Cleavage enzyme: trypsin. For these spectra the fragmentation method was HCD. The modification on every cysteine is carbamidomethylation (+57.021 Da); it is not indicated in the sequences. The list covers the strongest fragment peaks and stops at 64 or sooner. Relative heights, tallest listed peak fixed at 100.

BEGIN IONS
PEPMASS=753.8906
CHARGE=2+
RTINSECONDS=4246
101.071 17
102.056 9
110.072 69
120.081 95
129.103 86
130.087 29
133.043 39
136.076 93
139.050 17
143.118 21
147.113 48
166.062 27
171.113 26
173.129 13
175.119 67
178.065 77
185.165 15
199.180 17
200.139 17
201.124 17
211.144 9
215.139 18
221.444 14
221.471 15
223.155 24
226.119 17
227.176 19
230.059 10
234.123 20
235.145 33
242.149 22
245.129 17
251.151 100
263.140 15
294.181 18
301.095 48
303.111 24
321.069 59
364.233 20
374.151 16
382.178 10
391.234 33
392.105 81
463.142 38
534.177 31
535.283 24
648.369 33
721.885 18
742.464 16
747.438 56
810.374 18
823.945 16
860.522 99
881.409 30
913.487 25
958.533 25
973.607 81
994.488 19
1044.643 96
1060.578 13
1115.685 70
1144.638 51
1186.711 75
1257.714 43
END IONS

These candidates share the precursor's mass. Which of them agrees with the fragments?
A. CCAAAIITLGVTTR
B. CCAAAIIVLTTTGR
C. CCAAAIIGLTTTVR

Option B.

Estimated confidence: confident, 99%
Labelled peaks:
860.522: y8
1044.643: y10
973.607: y9
392.105: b3
1186.711: y12
1115.685: y11
175.119: y1
321.069: b2
747.438: y7
133.043: a1
463.142: b4
648.369: y6
534.177: b5
535.283: y5
303.111: int CAA
374.151: int CAAA
Probably mixed in: IHISVSEPIIPFR (2+), giving b2 251.151, b3 364.233, y6 742.464, y8 958.533, y10 1144.638, y11 1257.714